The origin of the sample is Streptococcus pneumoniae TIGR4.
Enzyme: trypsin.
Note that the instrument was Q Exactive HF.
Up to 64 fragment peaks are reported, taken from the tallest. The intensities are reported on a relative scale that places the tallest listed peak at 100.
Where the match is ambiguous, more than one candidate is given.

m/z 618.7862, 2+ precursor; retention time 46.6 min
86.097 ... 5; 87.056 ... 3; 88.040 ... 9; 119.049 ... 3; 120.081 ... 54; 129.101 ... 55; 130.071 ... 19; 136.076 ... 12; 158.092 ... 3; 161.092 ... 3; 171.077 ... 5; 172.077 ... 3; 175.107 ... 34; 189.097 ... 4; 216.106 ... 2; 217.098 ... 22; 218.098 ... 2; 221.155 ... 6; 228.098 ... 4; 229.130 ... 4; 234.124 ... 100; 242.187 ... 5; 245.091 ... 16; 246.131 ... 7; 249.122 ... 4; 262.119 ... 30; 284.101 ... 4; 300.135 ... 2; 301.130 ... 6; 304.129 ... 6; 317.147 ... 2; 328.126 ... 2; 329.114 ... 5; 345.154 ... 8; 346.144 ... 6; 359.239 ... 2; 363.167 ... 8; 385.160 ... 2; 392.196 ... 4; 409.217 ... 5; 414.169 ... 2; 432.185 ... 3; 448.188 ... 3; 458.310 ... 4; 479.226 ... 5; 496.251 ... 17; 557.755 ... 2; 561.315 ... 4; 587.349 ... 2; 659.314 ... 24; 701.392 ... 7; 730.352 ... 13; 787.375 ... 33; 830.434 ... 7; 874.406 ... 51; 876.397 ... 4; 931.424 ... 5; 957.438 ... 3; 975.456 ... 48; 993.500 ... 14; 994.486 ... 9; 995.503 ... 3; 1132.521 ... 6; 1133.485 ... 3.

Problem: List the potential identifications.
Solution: NFTSGAYSYAR
Confidence: almost certain, 99%
Other candidates: n/a

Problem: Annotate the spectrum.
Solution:
a1: 87.056
immonium F: 120.081
immonium Y: 136.076
y1-NH3: 158.092
y2-NH3: 229.130
a2: 234.124
b2-NH3: 245.091
FT internal: 249.122
b2: 262.119
TSGA internal: 317.147
b3-H2O: 345.154
b3-NH3: 346.144
b3: 363.167
y3-NH3: 392.196
y3: 409.217
YSY internal: 414.169
b4-H2O: 432.185
y4-NH3: 479.226
y4: 496.251
y5: 659.314
y6: 730.352
y7: 787.375
y8: 874.406
y9-H2O: 957.438
y9: 975.456

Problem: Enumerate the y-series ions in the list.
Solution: y3, y4, y5, y6, y7, y8 and y9.

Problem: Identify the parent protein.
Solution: Oligopeptide-binding protein AmiA (amiA, P18791), residues 266 to 276.